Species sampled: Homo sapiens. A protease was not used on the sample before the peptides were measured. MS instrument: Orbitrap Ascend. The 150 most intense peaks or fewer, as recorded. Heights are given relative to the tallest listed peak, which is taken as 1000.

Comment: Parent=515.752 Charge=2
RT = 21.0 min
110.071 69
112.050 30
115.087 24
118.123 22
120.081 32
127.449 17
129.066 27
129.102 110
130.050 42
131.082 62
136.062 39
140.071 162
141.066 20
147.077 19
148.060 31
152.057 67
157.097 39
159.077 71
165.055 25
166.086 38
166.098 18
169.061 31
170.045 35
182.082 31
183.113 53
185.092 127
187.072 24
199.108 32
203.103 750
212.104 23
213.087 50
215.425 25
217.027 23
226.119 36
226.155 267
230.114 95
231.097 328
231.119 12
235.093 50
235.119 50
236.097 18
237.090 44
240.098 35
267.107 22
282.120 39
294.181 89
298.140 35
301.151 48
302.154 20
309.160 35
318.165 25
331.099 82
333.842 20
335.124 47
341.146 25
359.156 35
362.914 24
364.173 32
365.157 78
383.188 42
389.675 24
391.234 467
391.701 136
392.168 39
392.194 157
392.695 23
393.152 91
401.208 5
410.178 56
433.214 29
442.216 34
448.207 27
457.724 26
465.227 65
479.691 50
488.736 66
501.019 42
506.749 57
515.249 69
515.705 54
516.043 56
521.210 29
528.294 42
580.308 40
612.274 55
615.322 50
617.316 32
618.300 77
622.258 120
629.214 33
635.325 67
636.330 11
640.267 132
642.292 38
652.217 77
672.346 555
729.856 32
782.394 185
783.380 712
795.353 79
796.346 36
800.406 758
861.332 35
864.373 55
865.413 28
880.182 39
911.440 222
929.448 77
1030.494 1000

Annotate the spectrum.
ion	m/z
H immonium	110.071
F immonium	120.081
y1	166.086
a2	203.103
b2-H2O	213.087
int. PK	226.155
b2	231.097
int. HP	235.119
int. GSH	282.120
y2	294.181
b3-H2O	341.146
b3	359.156
y3	391.234
y7-H2O++	391.701
y7-NH3++	392.194
y7-NH3++ iso1	392.695
int. QGSH	410.178
b8++	433.214
y8++	465.227
precursor-H2O++	506.749
y4	528.294
a6	612.274
y5	615.322
b6-H2O	622.258
b6	640.267
y6	672.346
y7-H2O	782.394
y7-NH3	783.380
y7	800.406
b8	865.413
y8-H2O	911.440
y8	929.448
precursor	1030.494

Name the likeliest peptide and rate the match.
TEQGSHPKF
Estimated confidence: 0.99
Alternative assignments: nothing close

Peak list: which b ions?
b2, b3, b6 and b8.